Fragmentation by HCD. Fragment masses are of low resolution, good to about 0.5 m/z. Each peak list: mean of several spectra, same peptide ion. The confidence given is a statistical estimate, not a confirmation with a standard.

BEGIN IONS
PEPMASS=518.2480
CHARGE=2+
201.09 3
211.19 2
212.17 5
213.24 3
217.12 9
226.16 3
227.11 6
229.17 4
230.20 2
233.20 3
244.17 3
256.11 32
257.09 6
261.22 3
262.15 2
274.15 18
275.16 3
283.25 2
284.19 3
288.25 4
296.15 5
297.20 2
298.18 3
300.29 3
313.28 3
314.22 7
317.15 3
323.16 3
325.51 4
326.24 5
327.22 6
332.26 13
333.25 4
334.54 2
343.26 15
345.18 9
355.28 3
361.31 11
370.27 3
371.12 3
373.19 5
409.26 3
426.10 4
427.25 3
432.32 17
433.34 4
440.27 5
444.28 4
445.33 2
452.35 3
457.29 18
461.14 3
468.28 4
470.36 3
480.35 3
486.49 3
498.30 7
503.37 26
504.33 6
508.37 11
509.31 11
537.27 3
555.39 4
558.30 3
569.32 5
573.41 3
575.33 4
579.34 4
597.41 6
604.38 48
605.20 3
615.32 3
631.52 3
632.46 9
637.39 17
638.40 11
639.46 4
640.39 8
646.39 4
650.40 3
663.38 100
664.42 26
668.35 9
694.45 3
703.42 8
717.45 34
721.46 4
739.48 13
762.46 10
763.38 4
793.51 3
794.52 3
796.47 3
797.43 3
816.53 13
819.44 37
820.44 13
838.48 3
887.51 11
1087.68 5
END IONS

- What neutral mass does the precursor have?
  By the relation M = (m/z − 1.00728) × 2, M is 1034.481 Da.

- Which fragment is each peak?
  y3 +SVR (361.31); y4 +A (432.32); y5 +A (503.37); y6 +C(cam) (663.38); y6++ (332.26); y7 +V (762.46); y8 +G (819.44); b2 +DT (217.12); b4 +GV (373.19); b6 +C(cam)A (604.38); y3-H2O (343.26); y6-NH3 (646.39); b3-H2O (256.11); b4-H2O (355.28); a4 (345.18); b3 or y2 (274.15); y4 13C (433.34); y5 13C (504.33); b6 13C (605.20); y6 13C (664.42); y7 13C (763.38); y8 13C (820.44)

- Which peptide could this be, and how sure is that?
  * DTGVC(cam)AASVR - 0.98

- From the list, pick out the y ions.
  y3, y4, y5, y6, y7 and y8.

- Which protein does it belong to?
  Thiol peroxidase (tpx, P0A862), residues 57 to 66.